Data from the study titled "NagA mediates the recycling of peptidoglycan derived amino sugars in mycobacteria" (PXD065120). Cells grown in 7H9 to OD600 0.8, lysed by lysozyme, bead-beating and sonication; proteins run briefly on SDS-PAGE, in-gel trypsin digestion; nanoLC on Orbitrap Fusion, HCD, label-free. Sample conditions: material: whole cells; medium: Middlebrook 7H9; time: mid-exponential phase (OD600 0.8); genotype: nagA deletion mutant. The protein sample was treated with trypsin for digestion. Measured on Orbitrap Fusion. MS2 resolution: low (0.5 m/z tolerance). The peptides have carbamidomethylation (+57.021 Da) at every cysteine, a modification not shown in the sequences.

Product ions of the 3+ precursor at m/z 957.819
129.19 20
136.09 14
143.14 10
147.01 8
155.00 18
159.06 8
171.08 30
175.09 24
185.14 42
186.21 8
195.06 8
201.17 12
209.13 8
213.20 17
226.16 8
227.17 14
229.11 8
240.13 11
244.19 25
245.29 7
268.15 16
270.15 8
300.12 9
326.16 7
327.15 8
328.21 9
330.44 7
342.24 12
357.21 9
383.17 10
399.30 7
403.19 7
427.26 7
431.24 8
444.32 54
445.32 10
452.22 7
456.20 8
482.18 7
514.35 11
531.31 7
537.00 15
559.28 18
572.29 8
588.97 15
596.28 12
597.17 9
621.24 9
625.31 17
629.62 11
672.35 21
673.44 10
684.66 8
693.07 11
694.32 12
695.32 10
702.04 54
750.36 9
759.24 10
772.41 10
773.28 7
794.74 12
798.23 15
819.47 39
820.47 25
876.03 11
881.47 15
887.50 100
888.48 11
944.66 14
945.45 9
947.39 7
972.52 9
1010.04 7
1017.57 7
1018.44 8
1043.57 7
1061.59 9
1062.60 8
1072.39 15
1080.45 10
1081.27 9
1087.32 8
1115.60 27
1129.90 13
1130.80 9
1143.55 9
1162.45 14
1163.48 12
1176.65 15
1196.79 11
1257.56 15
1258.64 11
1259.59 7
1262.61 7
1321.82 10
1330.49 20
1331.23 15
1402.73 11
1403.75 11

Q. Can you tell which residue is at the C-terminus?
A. Arginine, written R.

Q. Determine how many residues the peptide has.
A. 27 residues.

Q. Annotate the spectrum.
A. 136.09 (Y immonium) | 175.09 (y1+) | 185.14 (a2+) | 195.06 (b2-H2O+) | 213.20 (b2+) | 427.26 (y4-NH3+) | 444.32 (y4+) | 445.32 (y4+ isotope) | 531.31 (y9++) | 559.28 (y5+) | 588.97 (y10++) | 672.35 (y6+) | 673.44 (y6+ isotope) | 702.04 (y12++) | 759.24 (y13++) | 794.74 (y14++) | 819.47 (y7+) | 820.47 (y7+ isotope) | 887.50 (y25+++) | 944.66 (y18++) | 1043.57 (y9-H2O+) | 1061.59 (y9+) | 1176.65 (y10+) | 1196.79 (y22++) | 1330.49 (y25++) | 1402.73 (y12+) | 1403.75 (y12+ isotope)

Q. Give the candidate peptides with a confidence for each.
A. VIPGIYGHFAGGDANPEDNKFIDGLVR (prob. 99%)

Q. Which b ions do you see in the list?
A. b2.